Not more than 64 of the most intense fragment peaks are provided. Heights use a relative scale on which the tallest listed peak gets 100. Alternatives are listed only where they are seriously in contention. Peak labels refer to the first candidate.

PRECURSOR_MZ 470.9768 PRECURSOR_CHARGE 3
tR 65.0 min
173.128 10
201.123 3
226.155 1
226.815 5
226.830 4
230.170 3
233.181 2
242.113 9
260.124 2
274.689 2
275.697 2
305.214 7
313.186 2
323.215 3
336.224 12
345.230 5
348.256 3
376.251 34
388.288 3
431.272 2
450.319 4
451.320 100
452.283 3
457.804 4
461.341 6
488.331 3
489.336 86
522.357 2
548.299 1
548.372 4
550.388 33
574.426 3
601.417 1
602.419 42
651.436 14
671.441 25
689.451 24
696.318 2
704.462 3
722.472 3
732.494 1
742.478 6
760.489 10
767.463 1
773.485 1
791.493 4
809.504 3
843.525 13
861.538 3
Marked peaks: y1 +K[TMTpro] 451.320, y2 +V 550.388, y2++ 275.697, y3 +T 651.436, y4 +A 722.472, y5 +S 809.504, b1 +[TMTpro]-A 376.251, b2 +L 489.336, b3 +I 602.419, b4 +S 689.451, b5 +A 760.489, b6 +T 861.538, y4-H2O 704.462, y5-H2O 791.493, b4-H2O 671.441, b5-H2O 742.478, b6-H2O 843.525, a1 348.256, a2 461.341, a3 574.426, a5 732.494, internal IS-CO 173.128, internal IS 201.123, internal SAT-H2O 242.113, internal SAT 260.124, cleaved tag 305.214
Possible identities: {"[TMTpro]-ALISATVK[TMTpro]": "99%"}
Calculated monoisotopic mass: 1409.9103 Da
Cleavages seen: 7 of 7
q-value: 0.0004
Organism: Bdellovibrio bacteriovorus
Residues the ladder does not order: none

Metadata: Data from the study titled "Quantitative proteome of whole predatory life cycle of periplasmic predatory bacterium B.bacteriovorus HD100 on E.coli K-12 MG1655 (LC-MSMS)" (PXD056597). organism=Bdellovibrio bacteriovorus HD100. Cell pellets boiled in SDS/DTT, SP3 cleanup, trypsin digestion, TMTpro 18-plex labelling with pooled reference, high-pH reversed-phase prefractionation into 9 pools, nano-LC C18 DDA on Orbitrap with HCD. The peptides come from proteins digested with trypsin. Mass spectrometer used: Orbitrap Fusion Lumos.